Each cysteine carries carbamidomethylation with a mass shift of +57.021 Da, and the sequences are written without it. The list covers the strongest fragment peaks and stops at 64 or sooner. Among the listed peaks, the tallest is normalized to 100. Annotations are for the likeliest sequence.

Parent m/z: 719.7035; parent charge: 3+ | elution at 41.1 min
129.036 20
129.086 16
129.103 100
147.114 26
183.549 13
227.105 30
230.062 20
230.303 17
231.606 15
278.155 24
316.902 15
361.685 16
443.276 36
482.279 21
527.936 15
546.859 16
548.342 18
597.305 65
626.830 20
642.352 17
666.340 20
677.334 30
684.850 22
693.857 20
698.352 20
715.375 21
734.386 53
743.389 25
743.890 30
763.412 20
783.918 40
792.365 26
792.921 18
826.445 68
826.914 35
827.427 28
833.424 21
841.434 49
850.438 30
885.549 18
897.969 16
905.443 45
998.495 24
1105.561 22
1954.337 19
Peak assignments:
147.11: y1
278.16: y2
677.33: y6
792.37: y7
905.44: y8
1105.56: y10
666.34: y12++
482.28: b4
597.31: b5
698.35: b6
826.45: b7
626.83: b11++
826.91: b15++
129.10: y1-H2O
Candidate: RLPDDTKPESILDGDVQMK [0.99]
Modified residues: none
Calculated monoisotopic mass: 2156.0783 Da
Matched intensity: 42%
Protein: Arginine-glutamic acid dipeptide repeats protein (LOC113502148, A0A7E5WF69)
Protein positions: 346-364
Species: Trichoplusia ni
Residues whose order the peaks leave open: R1-D4, P8-E9, S10-I11, G14-D15, V16-Q17

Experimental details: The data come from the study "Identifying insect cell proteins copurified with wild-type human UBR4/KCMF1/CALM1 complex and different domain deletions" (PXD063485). The sample was sourced from Trichoplusia ni. Proteolytic enzyme: trypsin. Acquisition details: instrument Orbitrap Exploris 480, fragmentation HCD.